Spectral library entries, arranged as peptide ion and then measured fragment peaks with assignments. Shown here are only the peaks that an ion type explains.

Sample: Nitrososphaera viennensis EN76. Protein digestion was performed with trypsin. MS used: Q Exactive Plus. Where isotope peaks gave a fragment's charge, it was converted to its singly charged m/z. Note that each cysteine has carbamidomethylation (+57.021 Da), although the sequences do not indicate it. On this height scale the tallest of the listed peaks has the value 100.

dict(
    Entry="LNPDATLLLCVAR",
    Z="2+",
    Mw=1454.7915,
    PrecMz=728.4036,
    peaks=[
    (143.118, 3, "int VA-CO"),
    (171.113, 3, "int VA"),
    (175.119, 18, "y1+"),
    (185.091, 22, "int PD-CO"),
    (200.139, 10, "a2+"),
    (211.108, 22, "b2-NH3+"),
    (213.087, 49, "int PD"),
    (228.134, 45, "b2+"),
    (246.156, 5, "y2+"),
    (284.124, 36, "int PDA"),
    (385.173, 13, "int PDAT"),
    (494.221, 3, "b5-NH3+"),
    (498.253, 13, "int PDATL"),
    (505.257, 42, "y4+"),
    (605.833, 4, "y11-H2O++"),
    (611.335, 7, "int PDATLL"),
    (614.836, 14, "y11++"),
    (618.339, 59, "y5+"),
    (731.423, 93, "y6+"),
    (844.507, 43, "y7+"),
    (945.557, 39, "y8+"),
    (1016.587, 54, "y9+"),
    (1228.672, 100, "y11+")
]
)
Reliability: firm, 99%